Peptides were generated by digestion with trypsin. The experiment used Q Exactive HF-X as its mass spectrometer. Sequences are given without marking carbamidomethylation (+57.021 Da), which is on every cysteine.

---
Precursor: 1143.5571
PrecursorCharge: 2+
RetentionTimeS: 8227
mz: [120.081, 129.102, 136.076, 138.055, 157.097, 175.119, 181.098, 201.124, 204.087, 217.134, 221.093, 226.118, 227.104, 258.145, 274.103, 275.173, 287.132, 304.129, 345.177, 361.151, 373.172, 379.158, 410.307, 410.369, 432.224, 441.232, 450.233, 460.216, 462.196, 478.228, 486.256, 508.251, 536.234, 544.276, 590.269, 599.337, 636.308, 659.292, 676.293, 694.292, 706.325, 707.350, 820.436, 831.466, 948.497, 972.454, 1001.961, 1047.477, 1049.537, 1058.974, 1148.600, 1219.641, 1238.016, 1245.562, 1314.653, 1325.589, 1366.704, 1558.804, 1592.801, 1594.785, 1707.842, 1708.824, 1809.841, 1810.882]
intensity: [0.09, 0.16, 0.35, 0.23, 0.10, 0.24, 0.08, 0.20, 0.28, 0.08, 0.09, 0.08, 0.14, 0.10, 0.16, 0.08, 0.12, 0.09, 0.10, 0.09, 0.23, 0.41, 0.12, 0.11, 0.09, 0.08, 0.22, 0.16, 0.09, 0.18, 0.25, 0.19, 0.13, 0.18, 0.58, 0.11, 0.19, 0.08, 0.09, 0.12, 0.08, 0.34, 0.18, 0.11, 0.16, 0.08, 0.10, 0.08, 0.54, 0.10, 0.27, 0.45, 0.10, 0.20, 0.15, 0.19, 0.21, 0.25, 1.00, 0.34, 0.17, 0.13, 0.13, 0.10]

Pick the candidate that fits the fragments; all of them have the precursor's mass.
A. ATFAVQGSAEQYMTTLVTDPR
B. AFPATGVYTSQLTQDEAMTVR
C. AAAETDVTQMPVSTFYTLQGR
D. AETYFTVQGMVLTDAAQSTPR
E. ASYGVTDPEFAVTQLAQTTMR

E, i.e. ASYGVTDPEFAVTQLAQTTMR. Counting the matched b and y ions gives 1 for A, 1 for B, 1 for C, 1 for D and 15 for E.

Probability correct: 99%
Matched peaks: 175.119 -> y1, 508.251 -> y4, 636.308 -> y5, 707.350 -> y6, 820.436 -> y7, 948.497 -> y8, 1049.537 -> y9, 1148.600 -> y10, 1219.641 -> y11, 1366.704 -> y12, 1592.801 -> y14, 1707.842 -> y15, 379.158 -> b4, 478.228 -> b5, 694.292 -> b7, 304.129 -> b3-H2O, 361.151 -> b4-H2O, 460.216 -> b5-H2O, 676.293 -> b7-H2O, 450.233 -> a5, 129.102 -> int. GV-CO, 157.097 -> int. GV, 201.124 -> int. VT, 221.093 -> int. YG, 227.104 -> int. PE, 258.145 -> int. GVT, 373.172 -> int. GVTD, 462.196 -> int. QTTM, 544.276 -> int. PEFAV, 120.081 -> immonium F, 136.076 -> immonium Y